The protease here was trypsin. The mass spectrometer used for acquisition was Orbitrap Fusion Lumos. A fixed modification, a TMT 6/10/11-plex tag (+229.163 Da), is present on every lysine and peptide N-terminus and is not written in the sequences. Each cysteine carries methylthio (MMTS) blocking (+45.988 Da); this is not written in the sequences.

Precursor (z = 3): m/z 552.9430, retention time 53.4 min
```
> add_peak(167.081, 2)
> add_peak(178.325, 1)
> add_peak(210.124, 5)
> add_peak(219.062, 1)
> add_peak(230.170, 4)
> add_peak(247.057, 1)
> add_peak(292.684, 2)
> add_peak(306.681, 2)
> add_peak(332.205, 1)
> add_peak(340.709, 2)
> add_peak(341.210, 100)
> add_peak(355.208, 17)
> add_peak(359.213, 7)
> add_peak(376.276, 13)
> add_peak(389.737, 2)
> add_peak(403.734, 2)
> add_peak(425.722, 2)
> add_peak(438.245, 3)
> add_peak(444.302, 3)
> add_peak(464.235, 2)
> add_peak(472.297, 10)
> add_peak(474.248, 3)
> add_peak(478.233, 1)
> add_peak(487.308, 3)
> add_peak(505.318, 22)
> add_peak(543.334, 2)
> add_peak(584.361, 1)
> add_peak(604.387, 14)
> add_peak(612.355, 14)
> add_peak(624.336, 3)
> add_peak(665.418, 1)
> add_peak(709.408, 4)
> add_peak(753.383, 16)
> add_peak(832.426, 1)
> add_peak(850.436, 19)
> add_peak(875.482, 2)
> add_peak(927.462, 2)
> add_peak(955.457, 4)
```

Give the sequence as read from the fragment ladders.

Precursor: m/z 552.9430; charge: 3+; neutral mass: 1655.807 Da.

With water plus a proton (19.018) as the starting point, the y ladder from the C-terminus reads:
y1 376.276: +357.258 = K(+229.16)
y2 505.318: +129.042 = E
y3 604.387: +99.069 = V
y4 753.383: +148.996 = C(+45.99)
y5 850.436: +97.053 = P
Step from the last y ion to MH+: 806.38 = an open gap

From the N-terminus, the b series, with one proton (1.007) as its origin:
b1 359.213: +358.206 = E with the terminal +229.16
b2 472.297: +113.084 = L/I
b3 543.334: +71.037 = A

b 543.334 plus y 850.436 differs from the neutral mass plus two protons by 264.05 = an open gap

That gives ELA<gap 264.05>PCVEK; these steps do not settle the rest. Any L could be I.

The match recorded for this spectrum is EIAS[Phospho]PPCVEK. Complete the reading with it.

S[Phospho]P accounts for the 264.05 gap (calc. 264.051).
Peptide mass: 1655.807 Da (calculated).

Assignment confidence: 99%
Peaks accounted for:
mz,ion
219.062,int(PC-CO)
230.170,whole tag
247.057,int(PC)
359.213,b1
376.276,y1
425.722,y5²⁺
444.302,a2
472.297,b2
474.248,y6²⁺
487.308,y2-H2O
505.318,y2
543.334,b3
604.387,y3
612.355,b4-H3PO4
709.408,b5-H3PO4
753.383,y4
832.426,y5-H2O
850.436,y5
955.457,b7-H3PO4